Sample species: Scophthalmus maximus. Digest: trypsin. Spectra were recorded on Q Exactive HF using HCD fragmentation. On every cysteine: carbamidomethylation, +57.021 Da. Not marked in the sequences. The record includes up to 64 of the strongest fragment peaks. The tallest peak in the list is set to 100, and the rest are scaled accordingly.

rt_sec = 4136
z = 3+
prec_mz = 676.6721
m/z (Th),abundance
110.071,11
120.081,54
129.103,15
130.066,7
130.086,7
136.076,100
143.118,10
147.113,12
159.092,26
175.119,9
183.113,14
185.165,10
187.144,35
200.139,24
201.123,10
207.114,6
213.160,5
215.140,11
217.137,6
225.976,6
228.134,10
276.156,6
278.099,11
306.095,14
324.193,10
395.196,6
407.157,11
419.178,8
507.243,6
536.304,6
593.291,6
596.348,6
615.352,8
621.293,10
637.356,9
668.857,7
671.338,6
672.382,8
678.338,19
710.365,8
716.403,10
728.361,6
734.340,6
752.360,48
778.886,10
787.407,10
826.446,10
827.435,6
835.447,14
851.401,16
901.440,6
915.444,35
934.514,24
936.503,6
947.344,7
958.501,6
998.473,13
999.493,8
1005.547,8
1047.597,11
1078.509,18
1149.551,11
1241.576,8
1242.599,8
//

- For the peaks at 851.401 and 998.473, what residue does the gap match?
  The gap is 147.072, which matches phenylalanine (F), residue mass 147.068.

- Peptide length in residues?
  17 residues long.

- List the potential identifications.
  QVLMTTLGWFVGYHM[Oxidation]TK [0.99]

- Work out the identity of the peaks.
  110.071 [H immonium]; 120.081 [F immonium]; 129.103 [y1-H2O]; 130.086 [y1-NH3]; 136.076 [Y immonium]; 147.113 [y1]; 159.092 [W immonium]; 185.165 [internal VL-CO]; 200.139 [a2]; 213.160 [internal VL]; 228.134 [b2]; 324.193 [b3-NH3]; 395.196 [y3]; 621.293 [y10^2]; 728.361 [y12^2]; 778.886 [y13^2]; 787.407 [y7-CH4SO]; 826.446 [b8-H2O]; 827.435 [b8-NH3]; 851.401 [y7]; 998.473 [y8]; 1241.576 [y10]
Probable co-eluting peptide: TIYENMEAYYDTFIEK (3+, m/z 677.31): 215.140 [b2]; 276.156 [y2]; 507.243 [b4]; 536.304 [y4]; 637.356 [y5]; 915.444 [y7]; 1078.509 [y8]; 1149.551 [y9]